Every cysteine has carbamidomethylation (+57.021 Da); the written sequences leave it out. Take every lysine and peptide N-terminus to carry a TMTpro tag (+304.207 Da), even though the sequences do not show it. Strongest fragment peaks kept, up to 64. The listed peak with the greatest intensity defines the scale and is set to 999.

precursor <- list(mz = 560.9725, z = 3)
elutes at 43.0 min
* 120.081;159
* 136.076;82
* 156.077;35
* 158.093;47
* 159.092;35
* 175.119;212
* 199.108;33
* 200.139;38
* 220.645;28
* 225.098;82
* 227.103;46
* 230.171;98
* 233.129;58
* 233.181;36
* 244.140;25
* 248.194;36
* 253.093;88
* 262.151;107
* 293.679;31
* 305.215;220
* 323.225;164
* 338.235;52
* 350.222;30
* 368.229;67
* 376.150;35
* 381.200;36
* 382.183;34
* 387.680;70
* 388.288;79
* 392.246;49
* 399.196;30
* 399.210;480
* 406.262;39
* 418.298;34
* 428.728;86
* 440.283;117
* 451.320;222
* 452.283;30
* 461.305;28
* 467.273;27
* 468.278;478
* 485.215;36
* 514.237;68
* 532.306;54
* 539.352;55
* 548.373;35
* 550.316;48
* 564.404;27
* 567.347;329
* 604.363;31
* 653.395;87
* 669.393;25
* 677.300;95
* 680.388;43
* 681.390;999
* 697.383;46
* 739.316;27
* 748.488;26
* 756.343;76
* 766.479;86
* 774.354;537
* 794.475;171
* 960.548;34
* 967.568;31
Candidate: YVNILPYDHSR
Conf.: 0.60
Next best: YVNLLPYDHSR, probability 0.40
I/L variants: identical fragment masses.
Annotated peaks for the leading candidate: {"136.076": "Imm-Y", "158.093": "y1-NH3", "175.119": "y1", "225.098": "HS internal", "244.140": "y2-H2O", "253.093": "DH internal", "262.151": "y2", "305.215": "cleaved tag", "376.150": "PYD internal", "381.200": "y3-H2O", "382.183": "y3-NH3", "387.680": "y6^2", "399.210": "y3", "440.283": "a1", "468.278": "b1", "514.237": "y4", "539.352": "a2", "567.347": "b2", "653.395": "a3", "677.300": "y5", "681.390": "b3", "756.343": "y6-H2O", "766.479": "a4", "774.354": "y6", "794.475": "b4"}

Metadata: The sample was sourced from Rattus norvegicus. The enzyme used for digestion was trypsin. These are HCD spectra acquired on Orbitrap Fusion.